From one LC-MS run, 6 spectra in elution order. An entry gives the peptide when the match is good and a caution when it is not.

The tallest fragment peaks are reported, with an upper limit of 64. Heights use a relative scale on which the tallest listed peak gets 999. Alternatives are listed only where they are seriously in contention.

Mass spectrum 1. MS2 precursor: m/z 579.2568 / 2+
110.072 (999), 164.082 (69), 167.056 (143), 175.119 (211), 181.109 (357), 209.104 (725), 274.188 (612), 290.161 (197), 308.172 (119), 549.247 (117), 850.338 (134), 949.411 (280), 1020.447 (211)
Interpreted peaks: 175.12 (y1 +R), 274.19 (y2 +V), 549.25 (y4 +C(+57.02)D), 850.34 (y7 +EGD), 949.41 (y8 +V), 1020.45 (y9 +A), 209.10 (b2 +HA), 308.17 (b3 +V), 290.16 (b3-18), 181.11 (a2), 110.07 (Imm-H)
Call: HAVEGDC(+57.02)DVR
Certainty: very high, 99%
Matched intensity: 95% | Taxon: Equus caballus | Neutral mass: 1156.499 Da | Residues the ladder does not order: E4-D6, C7-D8

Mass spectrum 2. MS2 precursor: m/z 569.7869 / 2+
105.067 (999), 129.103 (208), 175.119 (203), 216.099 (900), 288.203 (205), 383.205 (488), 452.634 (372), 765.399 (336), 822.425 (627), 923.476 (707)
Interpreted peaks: 175.12 (y1 +R), 288.20 (y2 +L), 765.40 (y6), 383.21 (y6^2+), 822.43 (y7 +G), 923.48 (y8 +T), 216.10 (b2 +SQ)
Call: SQTGPGEH(+57.02)LR
Certainty: low, 60%
Competing matches: SQTGPGE(+57.02)HLR, very low, 10%
Same sequence; the site is what is uncertain.
Neutral mass: 1137.559 Da

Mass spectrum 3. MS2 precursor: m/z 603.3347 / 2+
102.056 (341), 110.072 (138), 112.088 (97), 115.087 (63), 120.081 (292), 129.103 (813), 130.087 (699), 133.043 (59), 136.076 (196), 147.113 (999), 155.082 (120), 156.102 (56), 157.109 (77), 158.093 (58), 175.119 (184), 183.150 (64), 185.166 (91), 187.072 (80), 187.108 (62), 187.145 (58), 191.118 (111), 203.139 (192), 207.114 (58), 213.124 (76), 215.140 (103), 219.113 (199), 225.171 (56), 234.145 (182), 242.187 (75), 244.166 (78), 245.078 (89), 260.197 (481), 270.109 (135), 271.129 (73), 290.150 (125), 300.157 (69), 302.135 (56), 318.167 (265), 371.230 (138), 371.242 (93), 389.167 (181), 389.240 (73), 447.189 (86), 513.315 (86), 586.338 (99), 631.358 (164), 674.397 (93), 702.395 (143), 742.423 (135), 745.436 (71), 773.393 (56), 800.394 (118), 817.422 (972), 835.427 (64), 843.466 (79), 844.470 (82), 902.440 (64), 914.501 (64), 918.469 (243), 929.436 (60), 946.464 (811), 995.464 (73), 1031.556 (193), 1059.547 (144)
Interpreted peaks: 147.11 (y1 +K), 260.20 (y2 +L), 389.24 (y3 +E), 835.43 (y7), 371.24 (b3 +RLT), 631.36 (b5 +PY), 702.40 (b6 +A), 817.42 (b7 +D), 946.46 (b8 +E), 1059.55 (b9 +L), 129.10 (y1-18), 130.09 (y1-17), 242.19 (y2-18), 371.23 (y3-18), 800.39 (b7-17), 929.44 (b8-17), 674.40 (a6), 918.47 (a8), 1031.56 (a9), 187.07 (int AD), 187.15 (int LT-28), 215.14 (int LT), 245.08 (int DE), 447.19 (int PYAD), 102.06 (Imm-E), 112.09 (Imm-R-17), 136.08 (Imm-Y)
Call: RLTPYADELK
Certainty: very high, 99%
Matched intensity: 65% | Taxon: Equus caballus | Neutral mass: 1204.655 Da | Residues the ladder does not order: R1-T3, P4-Y5

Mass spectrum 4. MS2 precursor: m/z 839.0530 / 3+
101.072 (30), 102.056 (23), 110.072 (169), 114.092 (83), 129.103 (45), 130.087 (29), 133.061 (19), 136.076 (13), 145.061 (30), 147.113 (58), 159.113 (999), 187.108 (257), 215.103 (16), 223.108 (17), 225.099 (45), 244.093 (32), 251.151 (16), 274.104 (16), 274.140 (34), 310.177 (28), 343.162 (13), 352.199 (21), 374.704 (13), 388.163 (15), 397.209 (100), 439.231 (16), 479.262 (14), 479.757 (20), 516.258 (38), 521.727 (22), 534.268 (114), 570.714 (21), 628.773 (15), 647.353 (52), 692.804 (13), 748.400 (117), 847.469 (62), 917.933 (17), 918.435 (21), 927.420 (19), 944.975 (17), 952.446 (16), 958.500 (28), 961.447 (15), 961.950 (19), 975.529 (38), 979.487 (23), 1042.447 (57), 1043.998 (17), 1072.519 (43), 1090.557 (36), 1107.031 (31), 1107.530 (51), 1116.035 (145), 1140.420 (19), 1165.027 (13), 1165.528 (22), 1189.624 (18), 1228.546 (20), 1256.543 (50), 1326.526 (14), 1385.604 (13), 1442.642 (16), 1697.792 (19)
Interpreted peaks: 147.11 (y1 +K), 310.18 (y2 +Y), 397.21 (y3 +S), 534.27 (y4 +H), 647.35 (y5 +L), 748.40 (y6 +T), 374.70 (y6^2+), 847.47 (y7 +V), 975.53 (y8 +Q), 1090.56 (y9 +D), 1189.62 (y10 +V), 944.98 (y16^2+), 1165.03 (y20^2+), 187.11 (b2 +SV), 274.14 (b3 +S), 1326.53 (b12), 129.10 (y1-18), 130.09 (y1-17), 516.26 (y4-18), 958.50 (y8-17), 479.26 (y8-18^2+), 479.76 (y8-17^2+), 979.49 (y17-98^2+), 1072.52 (y19-98^2+), 1116.04 (y20-98^2+), 1228.55 (b12-98), 1442.64 (b14-98), 159.11 (a2), 145.06 (int SG), 215.10 (int DV), 225.10 (int HS), 244.09 (int DQ), 251.15 (int LH), 274.10 (int SGE), 343.16 (int VDQ), 352.20 (int TLH), 388.16 (int HSY), 439.23 (int TLHS), 101.07 (Imm-Q), 102.06 (Imm-E), 110.07 (Imm-H), 136.08 (Imm-Y), 1165.53 (y20^2+ isotope)
Call: SVSGES(+79.97)GERLEDVDQVTLHSYK
Certainty: very high, 98%
Matched intensity: 84% | Taxon: Equus caballus | Neutral mass: 2514.137 Da | Residues the ladder does not order: S1-V2, G4-S6, G7-D12

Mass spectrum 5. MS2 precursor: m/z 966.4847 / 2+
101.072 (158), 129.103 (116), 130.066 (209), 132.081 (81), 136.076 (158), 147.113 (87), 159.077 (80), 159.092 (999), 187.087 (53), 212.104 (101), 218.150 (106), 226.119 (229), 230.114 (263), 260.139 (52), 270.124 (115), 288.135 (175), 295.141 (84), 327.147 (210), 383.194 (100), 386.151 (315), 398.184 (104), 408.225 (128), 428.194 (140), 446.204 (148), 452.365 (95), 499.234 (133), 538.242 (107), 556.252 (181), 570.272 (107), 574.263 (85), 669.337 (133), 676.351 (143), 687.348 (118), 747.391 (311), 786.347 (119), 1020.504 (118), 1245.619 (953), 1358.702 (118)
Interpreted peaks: 1245.62 (y11), 1358.70 (y12 +L), 159.08 (b2 +AS), 230.11 (b3 +A), 574.26 (b6 +LAC(+57.02)), 687.35 (b7 +L), 212.10 (b3-18), 556.25 (b6-18), 669.34 (b7-18), 159.09 (Imm-W)
Call: ASALAC(+57.02)LKVPEANSSWLD
Certainty: low, 60%
Neutral mass: 1930.955 Da

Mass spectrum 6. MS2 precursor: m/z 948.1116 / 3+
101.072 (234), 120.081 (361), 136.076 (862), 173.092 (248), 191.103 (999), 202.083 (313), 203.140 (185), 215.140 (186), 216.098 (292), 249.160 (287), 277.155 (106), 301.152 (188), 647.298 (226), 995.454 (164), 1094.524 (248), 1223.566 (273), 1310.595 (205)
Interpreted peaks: 191.10 (y2 +TA), 202.08 (b2 +NS), 301.15 (b3 +V), 995.45 (b9), 1094.52 (b10 +V), 1223.57 (b11 +E), 1310.60 (b12 +S), 173.09 (y2-18), 215.14 (int IT), 216.10 (int SQ), 249.16 (int YI-28), 277.16 (int YI), 101.07 (Imm-Q), 120.08 (Imm-F), 136.08 (Imm-Y)
Call: NSVNELSHNVESISQSSSSNFQYITA
Certainty: high, 90%
Matched intensity: 92% | Taxon: Equus caballus | Neutral mass: 2841.313 Da | Residues the ladder does not order: N1-S2, N4-N9, I13-I24, T25-A26

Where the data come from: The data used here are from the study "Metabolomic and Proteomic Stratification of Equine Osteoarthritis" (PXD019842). Sample source (organism): Equus caballus. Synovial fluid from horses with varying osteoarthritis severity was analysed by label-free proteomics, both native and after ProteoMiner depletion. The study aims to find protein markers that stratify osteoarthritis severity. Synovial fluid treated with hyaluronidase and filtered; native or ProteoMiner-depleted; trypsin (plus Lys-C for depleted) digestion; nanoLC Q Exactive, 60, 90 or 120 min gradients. Experimental condition: material: synovial fluid; extract: ProteoMiner depleted. Proteins were digested with trypsin. These spectra were measured on Q Exactive.